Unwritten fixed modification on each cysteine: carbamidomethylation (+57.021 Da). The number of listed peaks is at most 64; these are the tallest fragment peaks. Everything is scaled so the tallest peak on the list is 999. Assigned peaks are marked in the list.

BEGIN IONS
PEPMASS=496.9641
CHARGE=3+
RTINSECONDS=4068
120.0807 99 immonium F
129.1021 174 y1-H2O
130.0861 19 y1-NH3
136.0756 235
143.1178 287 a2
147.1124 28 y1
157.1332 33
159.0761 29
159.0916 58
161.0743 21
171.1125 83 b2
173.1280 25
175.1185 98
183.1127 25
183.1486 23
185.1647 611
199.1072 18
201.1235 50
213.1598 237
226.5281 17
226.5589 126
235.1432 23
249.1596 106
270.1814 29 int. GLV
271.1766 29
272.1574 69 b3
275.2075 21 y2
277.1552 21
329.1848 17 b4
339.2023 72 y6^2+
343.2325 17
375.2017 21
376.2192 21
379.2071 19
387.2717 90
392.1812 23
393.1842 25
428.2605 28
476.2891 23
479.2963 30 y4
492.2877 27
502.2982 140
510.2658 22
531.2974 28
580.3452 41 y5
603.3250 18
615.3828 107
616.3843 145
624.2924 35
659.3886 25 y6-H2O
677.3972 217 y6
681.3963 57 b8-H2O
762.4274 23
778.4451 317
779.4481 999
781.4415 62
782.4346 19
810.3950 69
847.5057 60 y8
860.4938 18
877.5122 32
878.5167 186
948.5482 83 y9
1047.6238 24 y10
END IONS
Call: GLTGLVTGIPTGFKK (0.99)
Bond coverage: 11 of 14
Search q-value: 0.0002
Protein match: Replicative DNA helicase (Ferpe_0238, H9UA44)
Species: Fervidobacterium pennivorans
Stretches of unproven order: G1-L2, G8-I9, G12-F13

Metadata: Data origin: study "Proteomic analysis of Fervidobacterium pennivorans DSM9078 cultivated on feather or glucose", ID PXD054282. The sample analysed here came from Fervidobacterium pennivorans DSM 9078. Recorded for this sample: strain: DSM 9078; genome: CP003260. Proteolysis: trypsin. The instrument used was Orbitrap Exploris 480.